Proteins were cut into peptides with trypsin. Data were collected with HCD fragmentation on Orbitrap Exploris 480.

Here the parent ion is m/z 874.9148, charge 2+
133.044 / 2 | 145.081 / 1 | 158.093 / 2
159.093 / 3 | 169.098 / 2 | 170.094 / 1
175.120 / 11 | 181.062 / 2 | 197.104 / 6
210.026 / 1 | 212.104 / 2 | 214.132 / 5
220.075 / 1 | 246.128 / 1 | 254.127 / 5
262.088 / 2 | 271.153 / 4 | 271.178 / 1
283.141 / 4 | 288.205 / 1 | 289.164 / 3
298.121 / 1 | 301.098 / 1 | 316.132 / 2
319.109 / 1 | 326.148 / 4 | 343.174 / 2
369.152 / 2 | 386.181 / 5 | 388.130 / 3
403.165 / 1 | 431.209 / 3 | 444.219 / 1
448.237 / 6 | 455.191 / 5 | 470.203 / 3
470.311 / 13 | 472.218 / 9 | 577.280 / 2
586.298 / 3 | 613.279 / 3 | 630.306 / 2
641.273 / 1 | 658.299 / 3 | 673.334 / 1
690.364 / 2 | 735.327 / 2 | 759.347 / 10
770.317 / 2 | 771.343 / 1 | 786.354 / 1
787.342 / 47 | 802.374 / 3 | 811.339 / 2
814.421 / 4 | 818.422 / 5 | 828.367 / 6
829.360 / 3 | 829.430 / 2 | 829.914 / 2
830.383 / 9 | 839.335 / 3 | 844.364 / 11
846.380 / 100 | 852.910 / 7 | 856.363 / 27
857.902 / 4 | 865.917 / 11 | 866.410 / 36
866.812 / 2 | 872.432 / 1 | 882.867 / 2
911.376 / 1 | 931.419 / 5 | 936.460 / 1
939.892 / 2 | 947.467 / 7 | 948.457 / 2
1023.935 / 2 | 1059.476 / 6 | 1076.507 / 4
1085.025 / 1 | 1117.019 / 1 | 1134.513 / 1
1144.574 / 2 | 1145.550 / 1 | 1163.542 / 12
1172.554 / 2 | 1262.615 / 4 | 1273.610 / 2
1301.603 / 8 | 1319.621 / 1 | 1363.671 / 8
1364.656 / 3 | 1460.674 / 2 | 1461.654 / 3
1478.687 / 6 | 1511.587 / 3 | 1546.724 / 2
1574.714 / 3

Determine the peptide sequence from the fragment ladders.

The precursor at m/z 874.9148, charge 2+, has a neutral mass of 1747.815 Da.

y series from the C-terminal end, starting value H2O + H+ (19.018):
y1 175.120: +156.102 = R
y2 288.205: +113.085 = L/I
y3 448.237: +160.032 = C(+57.02)
y4 577.280: +129.043 = E
y5 690.364: +113.084 = L/I
y6 818.422: +128.058 = Q
y7 947.467: +129.045 = E
y8 1076.507: +129.040 = E
y9 1163.542: +87.035 = S
y10 1262.615: +99.073 = V
y11 1363.671: +101.056 = T
y12 1478.687: +115.016 = D
Whole peptide (MH+) minus the last y ion: 270.14 = a gap that could be N + R

b series, N-terminal residue first, counted from a proton (1.007):
b2 271.153: +270.146 = a gap that could be N + R
b3 386.181: +115.028 = D
b5 586.298: +200.117 = a gap that could be L/I + S, or T + V
b6 673.334: +87.036 = S
b7 802.374: +129.040 = E
b8 931.419: +129.045 = E
b9 1059.476: +128.057 = Q
b10 1172.554: +113.078 = L/I
b11 1301.603: +129.049 = E
b13 1574.714: +273.111 = a gap that could be C(+57.02) + L/I, or S + W
Remaining mass between the last b ion and MH+ - H2O: 156.10 = R

Reading, N- to C-terminus: {270.146}DTVSEEQLEC[Carbamidomethyl]LR (unresolved stretches are given as masses). L is written for L/I.

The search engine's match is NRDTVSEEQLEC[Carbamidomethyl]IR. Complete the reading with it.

The gap of 270.146 is NR, calculated 270.144.
Calculated mass 1747.816 Da; observed 1747.815 Da.

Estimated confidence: high
Annotated peaks:
175.12: y1+
288.21: y2+
448.24: y3+
577.28: y4+
690.36: y5+
818.42: y6+
947.47: y7+
1076.51: y8+
1163.54: y9+
1262.62: y10+
1363.67: y11+
1478.69: y12+
271.15: b2+
386.18: b3+
586.30: b5+
673.33: b6+
802.37: b7+
931.42: b8+
1059.48: b9+
1172.55: b10+
1301.60: b11+
1574.71: b13+
158.09: y1-NH3+
271.18: y2-NH3+
431.21: y3-NH3+
1460.67: y12-H2O+
254.13: b2-NH3+
369.15: b3-NH3+
470.20: b4-NH3+
1144.57: a10+
1273.61: a11+
1546.72: a13+
865.92: precursor-H2O++
866.41: precursor-NH3++
403.17: int. LEC[Carbamidomethyl]
133.04: Imm-C(cam)